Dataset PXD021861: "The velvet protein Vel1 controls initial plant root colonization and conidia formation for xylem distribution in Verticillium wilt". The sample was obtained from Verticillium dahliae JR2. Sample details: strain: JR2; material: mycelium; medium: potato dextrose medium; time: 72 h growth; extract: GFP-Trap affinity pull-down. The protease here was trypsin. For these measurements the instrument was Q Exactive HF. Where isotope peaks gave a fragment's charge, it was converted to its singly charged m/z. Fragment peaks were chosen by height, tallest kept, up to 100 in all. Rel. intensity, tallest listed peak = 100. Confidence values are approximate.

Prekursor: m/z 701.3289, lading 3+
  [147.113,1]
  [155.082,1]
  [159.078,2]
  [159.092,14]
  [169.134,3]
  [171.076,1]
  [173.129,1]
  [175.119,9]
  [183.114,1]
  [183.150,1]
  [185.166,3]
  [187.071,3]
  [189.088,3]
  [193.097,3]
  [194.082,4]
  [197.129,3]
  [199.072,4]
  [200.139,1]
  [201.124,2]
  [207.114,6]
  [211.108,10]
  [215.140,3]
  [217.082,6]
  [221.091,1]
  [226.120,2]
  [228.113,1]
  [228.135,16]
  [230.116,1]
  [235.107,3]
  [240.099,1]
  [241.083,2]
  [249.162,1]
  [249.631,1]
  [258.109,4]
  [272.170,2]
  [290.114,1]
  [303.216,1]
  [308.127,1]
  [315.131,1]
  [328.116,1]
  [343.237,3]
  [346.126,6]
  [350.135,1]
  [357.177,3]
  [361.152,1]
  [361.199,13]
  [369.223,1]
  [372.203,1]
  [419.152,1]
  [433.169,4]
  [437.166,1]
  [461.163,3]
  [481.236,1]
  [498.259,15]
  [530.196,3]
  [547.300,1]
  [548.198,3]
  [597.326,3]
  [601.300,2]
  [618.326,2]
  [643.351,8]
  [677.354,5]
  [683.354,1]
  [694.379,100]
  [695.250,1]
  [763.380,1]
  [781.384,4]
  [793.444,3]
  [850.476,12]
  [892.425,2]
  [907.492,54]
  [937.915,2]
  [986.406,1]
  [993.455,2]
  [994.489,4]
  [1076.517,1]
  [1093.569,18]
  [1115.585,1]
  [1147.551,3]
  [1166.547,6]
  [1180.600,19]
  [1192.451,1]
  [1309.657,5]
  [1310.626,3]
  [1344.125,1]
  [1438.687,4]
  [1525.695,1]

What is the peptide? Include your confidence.
VQEGYSEESWGGVPVHWR - 99%

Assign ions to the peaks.
* 175.119 = y1
* 361.199 = y2
* 498.259 = y3
* 249.631 = y3++
* 597.326 = y4
* 694.379 = y5
* 793.444 = y6
* 850.476 = y7
* 907.492 = y8
* 1093.569 = y9
* 1180.600 = y10
* 1309.657 = y11
* 1438.687 = y12
* 228.135 = b2
* 357.177 = b3
* 481.236 = y3-NH3
* 677.354 = y5-NH3
* 211.108 = b2-NH3
* 200.139 = a2
* 159.078 = EG-CO internal
* 169.134 = VP-CO internal
* 187.071 = EG internal
* 189.088 = SE-CO internal
* 193.097 = GY-CO internal
* 197.129 = VP internal
* 199.072 = SE-H2O internal
* 217.082 = SE internal
* 221.091 = GY internal
* 230.116 = QE-CO internal
* 240.099 = QE-H2O internal
* 258.109 = QE internal
* 290.114 = GYS-H2O internal
* 308.127 = GYS internal
* 315.131 = QEG internal
* 328.116 = SEE-H2O internal
* 346.126 = SEE internal
* 350.135 = EGY internal
* 437.166 = EGYS internal
* 159.092 = immonium W

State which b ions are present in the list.
b2 and b3.

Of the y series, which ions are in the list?
y1, y2, y3, y4, y5, y6, y7, y8, y9, y10, y11 and y12.